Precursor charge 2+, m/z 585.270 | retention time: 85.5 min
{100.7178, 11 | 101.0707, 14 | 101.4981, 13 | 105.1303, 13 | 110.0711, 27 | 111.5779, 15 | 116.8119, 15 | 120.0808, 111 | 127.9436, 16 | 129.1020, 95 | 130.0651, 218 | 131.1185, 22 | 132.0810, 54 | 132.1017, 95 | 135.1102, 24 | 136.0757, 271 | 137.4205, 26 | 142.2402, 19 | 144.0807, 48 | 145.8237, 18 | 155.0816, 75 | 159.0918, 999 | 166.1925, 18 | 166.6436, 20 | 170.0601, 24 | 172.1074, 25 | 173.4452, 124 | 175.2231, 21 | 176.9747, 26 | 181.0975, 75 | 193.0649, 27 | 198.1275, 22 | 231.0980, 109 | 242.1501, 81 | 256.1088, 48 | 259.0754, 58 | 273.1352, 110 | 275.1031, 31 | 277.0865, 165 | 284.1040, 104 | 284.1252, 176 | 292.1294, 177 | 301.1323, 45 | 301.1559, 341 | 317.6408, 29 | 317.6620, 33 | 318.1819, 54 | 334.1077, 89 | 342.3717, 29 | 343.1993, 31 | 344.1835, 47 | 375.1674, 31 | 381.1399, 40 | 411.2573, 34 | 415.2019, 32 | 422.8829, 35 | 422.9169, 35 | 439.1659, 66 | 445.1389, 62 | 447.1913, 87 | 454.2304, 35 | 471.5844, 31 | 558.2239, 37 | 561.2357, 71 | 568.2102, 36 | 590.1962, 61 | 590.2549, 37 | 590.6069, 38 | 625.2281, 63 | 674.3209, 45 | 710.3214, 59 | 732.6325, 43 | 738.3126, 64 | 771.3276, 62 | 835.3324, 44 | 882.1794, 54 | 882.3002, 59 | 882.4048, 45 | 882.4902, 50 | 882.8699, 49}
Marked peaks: 101.0707 -> imm. Q, 132.1017 -> y1, 136.0757 -> imm. Y, 159.0918 -> imm. W, 275.1031 -> b2-NH3, 292.1294 -> b2, 318.1819 -> y2, 334.1077 -> int. M(ox)EG, 375.1674 -> b3-CH4SO, 415.2019 -> y3-NH3, 439.1659 -> b3, 447.1913 -> int. M(ox)EGL, 568.2102 -> b4, 625.2281 -> b5, 710.3214 -> a6, 738.3126 -> b6, 835.3324 -> b7-NH3
Putative peptide: YQM(ox)EGLNWL
Confidence: high, 99%
Modifications: oxidation on M3 | Elemental formula: C53H76N12O16S | Matched intensity: 39% | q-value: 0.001 | From protein: Chromodomain-helicase-DNA-binding protein 4 (CHD4, Q14839) | Protein's organism: Homo sapiens | Order not fixed by the main ion series: Y1-Q2

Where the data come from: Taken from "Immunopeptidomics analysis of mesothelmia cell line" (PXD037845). Source species: Homo sapiens. The workflow contained no protease digestion step. The instrument in this experiment was Orbitrap Fusion.